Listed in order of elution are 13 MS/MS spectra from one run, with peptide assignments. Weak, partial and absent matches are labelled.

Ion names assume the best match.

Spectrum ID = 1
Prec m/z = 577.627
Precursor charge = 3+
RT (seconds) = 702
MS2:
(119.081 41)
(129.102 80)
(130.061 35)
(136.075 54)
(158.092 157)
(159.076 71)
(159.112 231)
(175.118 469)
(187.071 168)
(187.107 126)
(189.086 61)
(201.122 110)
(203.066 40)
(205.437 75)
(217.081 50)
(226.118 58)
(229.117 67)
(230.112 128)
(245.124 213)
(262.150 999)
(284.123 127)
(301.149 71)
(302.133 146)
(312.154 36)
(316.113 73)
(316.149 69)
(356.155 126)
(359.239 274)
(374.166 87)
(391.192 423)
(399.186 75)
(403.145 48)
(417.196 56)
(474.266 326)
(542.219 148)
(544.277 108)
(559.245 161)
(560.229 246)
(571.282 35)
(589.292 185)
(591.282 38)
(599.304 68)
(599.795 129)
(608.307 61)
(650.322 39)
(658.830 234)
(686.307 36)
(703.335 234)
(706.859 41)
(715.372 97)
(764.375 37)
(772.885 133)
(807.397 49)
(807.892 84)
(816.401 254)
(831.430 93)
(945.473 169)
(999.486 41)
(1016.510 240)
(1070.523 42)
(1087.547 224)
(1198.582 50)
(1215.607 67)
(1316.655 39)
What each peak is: 175.118 = y(1) | 359.239 = y(3) | 474.266 = y(4) | 589.292 = y(5) | 703.335 = y(6) | 831.430 = y(7) | 945.473 = y(8) | 1016.510 = y(9) | 1087.547 = y(10) | 544.277 = y(10)++ | 1215.607 = y(11) | 608.307 = y(11)++ | 1316.655 = y(12) | 658.830 = y(12)++ | 772.885 = y(14)++ | 816.401 = y(15)++ | 187.107 = b(2) | 302.133 = b(3) | 158.092 = y(1)-NH3 | 571.282 = y(5)-H2O | 686.307 = y(6)-NH3 | 999.486 = y(9)-NH3 | 1070.523 = y(10)-NH3 | 1198.582 = y(11)-NH3 | 599.304 = y(11)-H2O++ | 599.795 = y(11)-NH3++ | 650.322 = y(12)-NH3++ | 706.859 = y(13)-NH3++ | 764.375 = y(14)-NH3++ | 807.397 = y(15)-H2O++ | 807.892 = y(15)-NH3++ | 284.123 = b(3)-H2O | 159.112 = a(2) | 159.076 = internal DA-CO | 187.071 = internal DA | 201.122 = internal DL-CO | 203.066 = internal SD | 229.117 = internal DL | 230.112 = internal TQ | 301.149 = internal TQA | 316.149 = internal SDL | 417.196 = internal SDLT
Top candidate: VSDLTQAANKNN(deam)DALR
Assignment confidence: 0.95
PTMs: deamidation on N12 | Formula: C70H119N23O28 | Cleavages seen: 14 of 15 | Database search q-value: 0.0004 | Stretches of unproven order: A14-L15

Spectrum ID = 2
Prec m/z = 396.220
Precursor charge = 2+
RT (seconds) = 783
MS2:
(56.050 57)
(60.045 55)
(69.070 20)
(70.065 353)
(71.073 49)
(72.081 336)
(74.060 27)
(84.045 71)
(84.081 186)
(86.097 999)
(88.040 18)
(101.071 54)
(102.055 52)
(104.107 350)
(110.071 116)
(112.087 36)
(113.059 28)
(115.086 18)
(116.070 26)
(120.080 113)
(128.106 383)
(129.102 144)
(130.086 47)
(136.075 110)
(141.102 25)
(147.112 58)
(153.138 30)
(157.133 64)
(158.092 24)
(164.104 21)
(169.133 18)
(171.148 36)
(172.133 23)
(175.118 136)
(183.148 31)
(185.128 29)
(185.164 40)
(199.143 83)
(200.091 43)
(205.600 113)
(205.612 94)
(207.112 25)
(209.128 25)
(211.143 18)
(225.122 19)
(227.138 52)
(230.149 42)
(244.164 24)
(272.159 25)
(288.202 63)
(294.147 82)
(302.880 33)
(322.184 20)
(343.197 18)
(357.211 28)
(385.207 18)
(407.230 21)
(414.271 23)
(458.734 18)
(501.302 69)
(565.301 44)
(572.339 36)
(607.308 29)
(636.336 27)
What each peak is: 147.112 = y(1) | 294.147 = y(2) | 407.230 = y(3) | 565.301 = y(5) | 636.336 = y(6) | 227.138 = b(2) | 385.207 = b(4) | 129.102 = y(1)-H2O | 130.086 = y(1)-NH3 | 230.149 = y(2)-CH4SO | 414.271 = y(4)-CH4SO | 501.302 = y(5)-CH4SO | 572.339 = y(6)-CH4SO | 209.128 = b(2)-H2O | 128.106 = a(1) | 199.143 = a(2) | 357.211 = a(4) | 272.159 = internal SAI | 343.197 = internal ASAI | 60.045 = imm S | 84.081 = imm K-NH3 | 86.097 = imm L/I
Top candidate: (ac)-IASAIM(ox)K
Assignment confidence: 0.70
Close rivals: none of these (confidence 0.30)

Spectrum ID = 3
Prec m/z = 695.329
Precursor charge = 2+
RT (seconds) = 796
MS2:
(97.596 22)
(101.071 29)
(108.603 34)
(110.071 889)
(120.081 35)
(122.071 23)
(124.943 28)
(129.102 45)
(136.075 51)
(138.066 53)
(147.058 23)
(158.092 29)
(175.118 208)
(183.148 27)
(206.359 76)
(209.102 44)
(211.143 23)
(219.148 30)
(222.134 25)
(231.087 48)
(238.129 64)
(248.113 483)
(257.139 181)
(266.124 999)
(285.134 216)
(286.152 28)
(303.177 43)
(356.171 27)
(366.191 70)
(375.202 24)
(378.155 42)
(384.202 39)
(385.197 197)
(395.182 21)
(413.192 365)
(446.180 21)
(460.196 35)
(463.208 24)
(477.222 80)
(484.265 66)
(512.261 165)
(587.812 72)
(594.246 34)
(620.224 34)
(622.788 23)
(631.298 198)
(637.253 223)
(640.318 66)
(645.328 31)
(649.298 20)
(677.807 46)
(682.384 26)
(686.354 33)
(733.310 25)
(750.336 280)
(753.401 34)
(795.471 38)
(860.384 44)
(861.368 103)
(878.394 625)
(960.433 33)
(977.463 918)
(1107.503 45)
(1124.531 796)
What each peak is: 175.118 = y(1) | 303.177 = y(2) | 477.222 = y(3) | 637.253 = y(4) | 750.336 = y(5) | 878.394 = y(6) | 977.463 = y(7) | 1124.531 = y(8) | 631.298 = y(9)++ | 266.124 = b(3) | 413.192 = b(4) | 512.261 = b(5) | 640.318 = b(6) | 753.401 = b(7) | 158.092 = y(1)-NH3 | 286.152 = y(2)-NH3 | 460.196 = y(3)-NH3 | 620.224 = y(4)-NH3 | 733.310 = y(5)-NH3 | 861.368 = y(6)-NH3 | 960.433 = y(7)-NH3 | 1107.503 = y(8)-NH3 | 622.788 = y(9)-NH3++ | 248.113 = b(3)-H2O | 395.182 = b(4)-H2O | 101.071 = a(2) | 238.129 = a(3) | 385.197 = a(4) | 484.265 = a(5) | 209.102 = internal AH | 257.139 = internal HF-CO | 285.134 = internal HF | 356.171 = internal AHF | 375.202 = internal FVQ | 384.202 = internal HFV | 110.071 = imm H | 120.081 = imm F
Top candidate: GAHFVQLC(cam)C(pam)QR
Assignment confidence: 0.90
PTMs: carbamidomethylation on C8 and propionamide on C9 | Formula: C58H92N20O16S2 | Cleavages seen: 9 of 10 | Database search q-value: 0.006 | Stretches of unproven order: G1-A2

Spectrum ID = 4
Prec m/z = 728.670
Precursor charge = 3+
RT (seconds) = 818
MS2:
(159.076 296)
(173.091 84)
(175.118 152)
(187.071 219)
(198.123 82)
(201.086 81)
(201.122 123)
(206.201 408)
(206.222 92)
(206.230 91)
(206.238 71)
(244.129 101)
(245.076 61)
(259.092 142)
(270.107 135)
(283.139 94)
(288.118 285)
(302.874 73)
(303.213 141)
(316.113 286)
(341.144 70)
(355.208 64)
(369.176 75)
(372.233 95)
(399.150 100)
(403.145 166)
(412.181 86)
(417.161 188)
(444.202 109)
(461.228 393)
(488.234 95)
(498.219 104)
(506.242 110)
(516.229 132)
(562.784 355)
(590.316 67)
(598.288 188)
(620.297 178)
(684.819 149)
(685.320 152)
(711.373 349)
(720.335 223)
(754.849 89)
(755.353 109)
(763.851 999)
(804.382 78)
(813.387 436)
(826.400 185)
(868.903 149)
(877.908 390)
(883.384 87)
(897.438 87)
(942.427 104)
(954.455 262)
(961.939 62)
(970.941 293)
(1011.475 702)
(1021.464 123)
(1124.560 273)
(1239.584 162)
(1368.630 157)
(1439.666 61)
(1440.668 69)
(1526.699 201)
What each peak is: -
Top candidate: no peptide assigned

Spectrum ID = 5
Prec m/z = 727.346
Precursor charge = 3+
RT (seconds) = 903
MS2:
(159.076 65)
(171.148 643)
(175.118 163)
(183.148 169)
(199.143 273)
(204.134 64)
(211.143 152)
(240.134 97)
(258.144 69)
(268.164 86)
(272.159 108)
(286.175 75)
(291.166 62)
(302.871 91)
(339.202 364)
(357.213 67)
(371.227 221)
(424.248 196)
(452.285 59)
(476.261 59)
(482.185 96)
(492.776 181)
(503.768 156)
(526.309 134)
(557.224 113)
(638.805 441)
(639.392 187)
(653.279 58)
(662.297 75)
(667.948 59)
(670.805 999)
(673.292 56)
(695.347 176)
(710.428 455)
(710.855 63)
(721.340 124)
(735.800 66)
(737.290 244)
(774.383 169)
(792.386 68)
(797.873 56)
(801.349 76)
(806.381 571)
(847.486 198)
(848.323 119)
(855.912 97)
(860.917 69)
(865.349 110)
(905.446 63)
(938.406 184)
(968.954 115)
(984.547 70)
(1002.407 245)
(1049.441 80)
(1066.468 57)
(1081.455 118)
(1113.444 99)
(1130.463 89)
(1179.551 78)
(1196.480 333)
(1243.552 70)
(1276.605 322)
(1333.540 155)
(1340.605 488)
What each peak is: 175.118 = y(1) | 526.309 = y(4) | 639.392 = y(5) | 710.428 = y(6) | 847.486 = y(7) | 424.248 = y(7)++ | 984.547 = y(8) | 492.776 = y(8)++ | 710.855 = y(12)++ | 792.386 = y(13)++ | 860.917 = y(14)++ | 968.954 = y(16)++ | 1081.455 = b(10) | 1196.480 = b(11) | 1333.540 = b(12) | 735.800 = b(13)++ | 721.340 = prec-H2O+++ | 240.134 = internal GVT-H2O | 258.144 = internal GVT
Top candidate: SGVTDHYALDDHHALHLTR plus a sodium ion in place of a proton (+21.982 Da), site not determined
Assignment confidence: 0.90

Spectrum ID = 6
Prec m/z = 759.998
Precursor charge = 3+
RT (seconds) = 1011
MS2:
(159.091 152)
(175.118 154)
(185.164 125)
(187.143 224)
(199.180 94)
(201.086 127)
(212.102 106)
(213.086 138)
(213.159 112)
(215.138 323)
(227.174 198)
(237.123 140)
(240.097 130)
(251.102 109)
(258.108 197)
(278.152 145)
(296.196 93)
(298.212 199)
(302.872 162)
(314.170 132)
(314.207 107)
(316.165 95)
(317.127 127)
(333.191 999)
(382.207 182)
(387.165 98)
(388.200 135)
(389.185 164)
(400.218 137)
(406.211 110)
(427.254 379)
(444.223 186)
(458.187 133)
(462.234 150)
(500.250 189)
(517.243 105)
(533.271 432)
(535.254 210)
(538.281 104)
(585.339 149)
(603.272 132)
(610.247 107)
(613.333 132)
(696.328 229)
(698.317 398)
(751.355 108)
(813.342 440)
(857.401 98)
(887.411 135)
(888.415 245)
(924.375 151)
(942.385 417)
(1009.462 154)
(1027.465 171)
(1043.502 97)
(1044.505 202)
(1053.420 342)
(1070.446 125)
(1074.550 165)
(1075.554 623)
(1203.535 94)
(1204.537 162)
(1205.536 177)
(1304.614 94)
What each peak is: 278.152 = y(2) | 406.211 = y(3) | 535.254 = y(4) | 698.317 = y(5) | 813.342 = y(6) | 942.385 = y(7) | 1070.446 = y(8) | 400.218 = b(4) | 857.401 = b(9) | 388.200 = y(3)-H2O | 389.185 = y(3)-NH3 | 517.243 = y(4)-H2O | 924.375 = y(7)-H2O | 1053.420 = y(8)-NH3 | 382.207 = b(4)-H2O | 1027.465 = b(11)-H2O | 458.187 = internal PDSAS
Top candidate: LGTQPDSASSTYQEN(deam)YEQMK
Assignment confidence: 0.90
PTMs: deamidation on N15 | Formula: C95H144N24O39S | Cleavages seen: 9 of 19 | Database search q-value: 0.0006 | Stretches of unproven order: L1-Q4, P5-S9, S10-Y12, M19-K20

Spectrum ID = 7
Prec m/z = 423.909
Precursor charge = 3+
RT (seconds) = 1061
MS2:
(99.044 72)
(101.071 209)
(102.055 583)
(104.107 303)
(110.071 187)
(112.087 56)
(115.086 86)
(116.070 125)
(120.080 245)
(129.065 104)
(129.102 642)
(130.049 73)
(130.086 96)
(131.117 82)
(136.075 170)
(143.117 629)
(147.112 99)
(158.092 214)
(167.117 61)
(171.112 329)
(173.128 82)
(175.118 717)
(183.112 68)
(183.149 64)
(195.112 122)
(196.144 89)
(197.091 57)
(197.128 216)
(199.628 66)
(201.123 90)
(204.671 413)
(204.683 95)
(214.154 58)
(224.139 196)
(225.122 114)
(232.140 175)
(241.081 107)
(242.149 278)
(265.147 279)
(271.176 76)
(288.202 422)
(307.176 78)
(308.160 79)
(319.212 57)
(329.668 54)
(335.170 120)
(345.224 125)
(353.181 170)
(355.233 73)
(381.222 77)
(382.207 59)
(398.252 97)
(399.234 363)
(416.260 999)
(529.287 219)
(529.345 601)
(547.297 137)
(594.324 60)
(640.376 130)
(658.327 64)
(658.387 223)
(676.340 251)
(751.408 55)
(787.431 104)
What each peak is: 175.118 = y(1) | 288.202 = y(2) | 416.260 = y(3) | 529.345 = y(4) | 658.387 = y(5) | 787.431 = y(6) | 242.149 = b(2) | 355.233 = b(3) | 158.092 = y(1)-NH3 | 271.176 = y(2)-NH3 | 398.252 = y(3)-H2O | 399.234 = y(3)-NH3 | 640.376 = y(5)-H2O | 224.139 = b(2)-H2O | 225.122 = b(2)-NH3 | 594.324 = b(5)-H2O | 214.154 = a(2) | 101.071 = imm Q | 102.055 = imm E | 112.087 = imm R-NH3
Top candidate: (ac)-AKLQEEIQLR
Assignment confidence: 0.80
Close rivals: AK(ac)LQEEIQLR (confidence 0.10)

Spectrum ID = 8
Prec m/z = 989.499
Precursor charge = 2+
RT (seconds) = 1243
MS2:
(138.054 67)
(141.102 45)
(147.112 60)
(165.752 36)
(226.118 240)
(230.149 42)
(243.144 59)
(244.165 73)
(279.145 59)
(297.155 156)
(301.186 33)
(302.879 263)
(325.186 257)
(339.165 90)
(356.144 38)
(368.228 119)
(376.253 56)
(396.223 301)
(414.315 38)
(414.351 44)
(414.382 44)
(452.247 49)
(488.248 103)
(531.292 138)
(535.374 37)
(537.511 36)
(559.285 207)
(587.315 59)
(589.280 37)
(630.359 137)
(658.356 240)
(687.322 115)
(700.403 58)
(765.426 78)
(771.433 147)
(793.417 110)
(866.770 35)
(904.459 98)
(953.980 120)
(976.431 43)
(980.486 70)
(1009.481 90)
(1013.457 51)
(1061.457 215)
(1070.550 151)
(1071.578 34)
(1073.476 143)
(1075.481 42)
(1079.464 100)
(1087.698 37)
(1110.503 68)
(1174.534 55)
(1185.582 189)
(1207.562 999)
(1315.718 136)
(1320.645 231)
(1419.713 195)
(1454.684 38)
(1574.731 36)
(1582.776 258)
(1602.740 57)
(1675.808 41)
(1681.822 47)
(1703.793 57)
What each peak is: 147.112 = y(1) | 376.253 = y(3) | 1013.457 = y(8) | 1110.503 = y(9) | 1207.562 = y(10) | 1320.645 = y(11) | 1419.713 = y(12) | 1582.776 = y(13) | 953.980 = y(16)++ | 297.155 = b(3) | 396.223 = b(4) | 559.285 = b(5) | 658.356 = b(6) | 771.433 = b(7) | 1602.740 = b(14) | 1703.793 = b(15) | 279.145 = b(3)-H2O | 1454.684 = b(13)-NH3 | 141.102 = a(2) | 368.228 = a(4) | 531.292 = a(5) | 630.359 = a(6) | 1675.808 = a(15) | 980.486 = prec-H2O++ | 226.118 = internal PQ | 230.149 = internal TK | 325.186 = internal PQV | 488.248 = internal PQVY | 587.315 = internal PQVYV | 700.403 = internal PQVYVL
Top candidate: APQVYVLPPPEEEMTKK with a sodium ion in place of a proton (+21.982 Da); the site is not settled
Assignment confidence: 0.90

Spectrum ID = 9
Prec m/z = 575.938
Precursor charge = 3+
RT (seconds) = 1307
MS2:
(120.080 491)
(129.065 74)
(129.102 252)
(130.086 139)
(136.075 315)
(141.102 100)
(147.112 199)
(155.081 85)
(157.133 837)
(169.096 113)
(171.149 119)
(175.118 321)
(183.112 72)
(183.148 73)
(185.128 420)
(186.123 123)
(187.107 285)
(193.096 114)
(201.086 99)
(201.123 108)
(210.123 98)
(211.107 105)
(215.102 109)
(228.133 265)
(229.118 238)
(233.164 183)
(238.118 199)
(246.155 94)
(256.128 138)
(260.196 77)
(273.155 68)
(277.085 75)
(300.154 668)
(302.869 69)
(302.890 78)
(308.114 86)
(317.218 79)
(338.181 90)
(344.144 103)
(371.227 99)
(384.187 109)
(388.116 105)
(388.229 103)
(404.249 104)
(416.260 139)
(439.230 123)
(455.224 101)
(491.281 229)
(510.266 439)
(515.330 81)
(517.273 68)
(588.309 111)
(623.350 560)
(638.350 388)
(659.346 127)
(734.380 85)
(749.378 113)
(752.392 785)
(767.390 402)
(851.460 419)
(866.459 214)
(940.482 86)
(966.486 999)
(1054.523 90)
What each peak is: 147.112 = y(1) | 260.196 = y(2) | 317.218 = y(3) | 404.249 = y(4) | 491.281 = y(5) | 638.350 = y(6) | 767.390 = y(7) | 866.459 = y(8) | 256.128 = b(2) | 384.187 = b(3) | 455.224 = b(4) | 129.102 = y(1)-H2O | 130.086 = y(1)-NH3 | 749.378 = y(7)-H2O | 238.118 = b(2)-H2O | 129.065 = a(1) | 228.133 = a(2) | 120.080 = imm F
Top candidate: (ac)-NVQAEEM(ox)VEFSSGLK
Assignment confidence: 0.80
Close rivals: none of these (confidence 0.20)

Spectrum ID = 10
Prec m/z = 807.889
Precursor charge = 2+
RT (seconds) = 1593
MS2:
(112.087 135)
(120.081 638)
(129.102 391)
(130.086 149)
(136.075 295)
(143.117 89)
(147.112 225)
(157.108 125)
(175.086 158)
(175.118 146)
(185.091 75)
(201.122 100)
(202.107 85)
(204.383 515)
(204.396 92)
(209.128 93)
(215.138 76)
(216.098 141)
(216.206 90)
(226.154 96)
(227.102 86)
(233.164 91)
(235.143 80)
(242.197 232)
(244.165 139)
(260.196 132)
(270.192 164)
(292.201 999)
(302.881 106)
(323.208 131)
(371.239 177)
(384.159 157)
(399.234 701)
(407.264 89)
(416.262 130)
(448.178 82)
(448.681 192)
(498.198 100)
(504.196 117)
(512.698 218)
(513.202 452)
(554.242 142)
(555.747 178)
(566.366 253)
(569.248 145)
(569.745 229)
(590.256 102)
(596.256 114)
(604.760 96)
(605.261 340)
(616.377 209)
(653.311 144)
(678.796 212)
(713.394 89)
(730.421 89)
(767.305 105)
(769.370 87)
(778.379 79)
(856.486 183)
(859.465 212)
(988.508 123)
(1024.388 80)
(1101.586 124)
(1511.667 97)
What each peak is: 147.112 = y(1) | 260.196 = y(2) | 407.264 = y(3) | 270.192 = b(2) | 399.234 = b(3) | 713.394 = b(6) | 1024.388 = b(8) | 512.698 = b(8)++ | 604.760 = b(10)++ | 129.102 = y(1)-H2O | 130.086 = y(1)-NH3 | 242.197 = a(2) | 371.239 = a(3) | 112.087 = imm R-NH3 | 120.081 = imm F
Top candidate: RIESLNEEIAFLK, carrying an iron(III) ion in place of three protons (+52.911 Da) at an undetermined site
Assignment confidence: 0.90

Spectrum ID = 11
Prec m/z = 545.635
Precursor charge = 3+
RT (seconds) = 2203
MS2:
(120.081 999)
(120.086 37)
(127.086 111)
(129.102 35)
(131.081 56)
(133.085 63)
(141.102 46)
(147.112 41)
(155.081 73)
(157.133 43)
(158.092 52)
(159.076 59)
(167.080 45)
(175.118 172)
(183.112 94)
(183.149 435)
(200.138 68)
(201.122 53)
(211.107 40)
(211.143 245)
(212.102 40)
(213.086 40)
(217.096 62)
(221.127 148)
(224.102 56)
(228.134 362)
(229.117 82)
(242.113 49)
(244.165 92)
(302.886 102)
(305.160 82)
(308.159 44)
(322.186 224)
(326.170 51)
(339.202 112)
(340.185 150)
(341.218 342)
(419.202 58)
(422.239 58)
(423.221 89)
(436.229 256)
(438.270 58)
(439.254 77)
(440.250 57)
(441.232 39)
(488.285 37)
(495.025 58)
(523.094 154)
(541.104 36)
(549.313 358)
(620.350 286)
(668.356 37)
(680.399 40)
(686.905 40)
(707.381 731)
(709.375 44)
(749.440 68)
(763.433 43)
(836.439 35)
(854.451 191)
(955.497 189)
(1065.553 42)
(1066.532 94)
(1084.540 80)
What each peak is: 175.118 = y(1) | 322.186 = y(2) | 436.229 = y(3) | 549.313 = y(4) | 620.350 = y(5) | 707.381 = y(6) | 854.451 = y(7) | 955.497 = y(8) | 1084.540 = y(9) | 228.134 = b(2) | 341.218 = b(3) | 438.270 = b(4) | 680.399 = b(6) | 158.092 = y(1)-NH3 | 305.160 = y(2)-NH3 | 419.202 = y(3)-NH3 | 836.439 = y(7)-H2O | 1066.532 = y(9)-H2O | 211.107 = b(2)-NH3 | 763.433 = b(7)-H2O | 200.138 = a(2) | 131.081 = internal SA-CO | 159.076 = internal SA | 183.149 = internal LP-CO | 211.143 = internal LP | 340.185 = internal PIQ(deam) | 441.232 = internal PIQ(deam)T | 120.081 = imm F
Top candidate: INLPIQ(deam)TFSALNFR
Assignment confidence: 0.98
PTMs: deamidation on Q6 | Formula: C76H119N19O21 | Cleavages seen: 12 of 13 | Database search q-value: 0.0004 | Stretches of unproven order: I1-N2

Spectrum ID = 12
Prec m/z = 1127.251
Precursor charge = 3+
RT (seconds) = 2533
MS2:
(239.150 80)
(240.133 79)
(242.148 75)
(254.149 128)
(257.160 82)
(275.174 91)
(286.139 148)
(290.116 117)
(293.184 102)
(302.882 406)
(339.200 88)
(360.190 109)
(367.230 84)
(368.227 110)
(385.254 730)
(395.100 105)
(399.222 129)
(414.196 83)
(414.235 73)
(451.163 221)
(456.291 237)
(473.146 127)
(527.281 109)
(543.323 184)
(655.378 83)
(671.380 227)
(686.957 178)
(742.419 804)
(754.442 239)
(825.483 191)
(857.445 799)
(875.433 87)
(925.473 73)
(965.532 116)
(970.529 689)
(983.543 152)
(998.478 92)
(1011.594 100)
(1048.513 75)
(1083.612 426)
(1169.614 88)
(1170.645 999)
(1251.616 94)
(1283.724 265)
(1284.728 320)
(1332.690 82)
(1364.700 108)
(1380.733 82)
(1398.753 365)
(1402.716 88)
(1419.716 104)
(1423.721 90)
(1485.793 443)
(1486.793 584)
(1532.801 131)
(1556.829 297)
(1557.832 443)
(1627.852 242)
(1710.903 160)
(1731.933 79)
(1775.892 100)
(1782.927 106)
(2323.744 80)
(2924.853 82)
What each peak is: 385.254 = y(3) | 456.291 = y(4) | 543.323 = y(5) | 671.380 = y(6) | 742.419 = y(7) | 857.445 = y(8) | 970.529 = y(9) | 1083.612 = y(10) | 1170.645 = y(11) | 1283.724 = y(12) | 1398.753 = y(13) | 1485.793 = y(14) | 1556.829 = y(15) | 1627.852 = y(16) | 286.139 = b(3) | 399.222 = b(4) | 527.281 = b(5) | 655.378 = b(6) | 754.442 = b(7) | 825.483 = b(8) | 983.543 = b(10) | 1332.690 = b(12) | 1419.716 = b(13) | 1532.801 = b(14) | 368.227 = y(3)-NH3 | 1380.733 = y(13)-H2O | 1710.903 = y(17)-CH4SO | 965.532 = b(10)-H2O | 242.148 = internal IQ | 257.160 = internal QK | 290.116 = internal AM(ox)A | 1284.728 = y(12) iso1 | 1486.793 = y(14) iso1 | 1557.832 = y(15) iso1
Top candidate: GLDIQKVAGTWYSLAM(ox)AASDISLLDAQSAPLR selected as M+2
Assignment confidence: 0.99
PTMs: oxidation on M16 | Formula: C149H241N39O48S | Cleavages seen: 24 of 31 | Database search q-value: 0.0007 | Stretches of unproven order: G1-D3, G9-T10, W11-Y12, A15-M16, P30-R32

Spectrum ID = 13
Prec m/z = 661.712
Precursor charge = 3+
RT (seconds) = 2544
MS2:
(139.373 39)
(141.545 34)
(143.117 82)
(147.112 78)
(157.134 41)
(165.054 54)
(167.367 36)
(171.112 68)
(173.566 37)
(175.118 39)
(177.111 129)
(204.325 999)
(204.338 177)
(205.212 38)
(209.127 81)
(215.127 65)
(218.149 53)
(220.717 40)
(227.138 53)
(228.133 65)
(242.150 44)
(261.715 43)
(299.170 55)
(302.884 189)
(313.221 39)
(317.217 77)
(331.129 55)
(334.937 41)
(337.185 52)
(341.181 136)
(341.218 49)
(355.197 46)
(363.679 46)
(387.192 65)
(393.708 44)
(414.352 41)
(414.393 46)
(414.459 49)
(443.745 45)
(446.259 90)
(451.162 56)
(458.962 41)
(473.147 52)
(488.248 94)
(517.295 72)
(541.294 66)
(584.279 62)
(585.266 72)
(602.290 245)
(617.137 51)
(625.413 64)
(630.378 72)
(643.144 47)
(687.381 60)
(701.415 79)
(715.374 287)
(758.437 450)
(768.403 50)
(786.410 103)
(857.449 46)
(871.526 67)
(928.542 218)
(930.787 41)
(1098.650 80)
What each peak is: 147.112 = y(1) | 218.149 = y(2) | 317.217 = y(3) | 446.259 = y(4) | 517.295 = y(5) | 630.378 = y(6) | 701.415 = y(7) | 758.437 = y(8) | 871.526 = y(9) | 928.542 = y(10) | 1098.650 = y(12) | 227.138 = b(2) | 341.181 = b(3) | 488.248 = b(4) | 602.290 = b(6) | 715.374 = b(7) | 786.410 = b(8) | 209.127 = b(2)-H2O | 584.279 = b(6)-H2O | 585.266 = b(6)-NH3 | 768.403 = b(8)-H2O | 687.381 = a(7) | 143.117 = internal GL-CO | 171.112 = internal GL | 228.133 = internal GGL | 242.150 = internal GLA | 299.170 = internal GGLA | 341.218 = internal GLAV
Top candidate: (ac)-LANFGGLAVGLGIGALAEVAK
Assignment confidence: 0.85
Close rivals: none of these (confidence 0.15)
PTMs: acetylation on the N-terminus | Formula: C91H151N23O26 | Cleavages seen: 17 of 20 | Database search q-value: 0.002 | Stretches of unproven order: L1-A2, G10-L11

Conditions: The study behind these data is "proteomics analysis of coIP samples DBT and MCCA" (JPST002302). The material is from Mus musculus. Sample details: genotype: wild type; treatment: anti-MCCA antibody pull-down. Proteolysis: trypsin. Instrument: Q Exactive; fragmentation: HCD.